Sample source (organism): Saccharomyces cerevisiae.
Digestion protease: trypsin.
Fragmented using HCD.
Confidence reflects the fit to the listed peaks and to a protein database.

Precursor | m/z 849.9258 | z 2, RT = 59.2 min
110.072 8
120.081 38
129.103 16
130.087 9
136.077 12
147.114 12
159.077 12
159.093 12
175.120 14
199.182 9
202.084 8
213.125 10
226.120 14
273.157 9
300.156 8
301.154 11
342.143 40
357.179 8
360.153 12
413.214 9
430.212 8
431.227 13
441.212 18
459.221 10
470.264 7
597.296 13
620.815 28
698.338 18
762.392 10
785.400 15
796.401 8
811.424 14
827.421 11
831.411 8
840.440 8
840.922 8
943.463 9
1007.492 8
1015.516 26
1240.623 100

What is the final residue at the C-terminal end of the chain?
Lysine, symbol K.

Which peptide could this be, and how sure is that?
SASGGVPQGFITSFESK
How sure: secure

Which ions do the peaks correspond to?
147.114  y1
597.296  y5
698.338  y6
811.424  y7
1015.516  y9
1240.623  y11
620.815  y11^2
159.077  b2
360.153  b5
459.221  b6
129.103  y1-H2O
130.087  y1-NH3
342.143  b5-H2O
441.212  b6-H2O
431.227  a6
840.922  precursor-H2O^2
202.084  SGG internal
226.120  PQ internal
301.154  SGGV internal
430.212  PQGF internal
120.081  Imm-F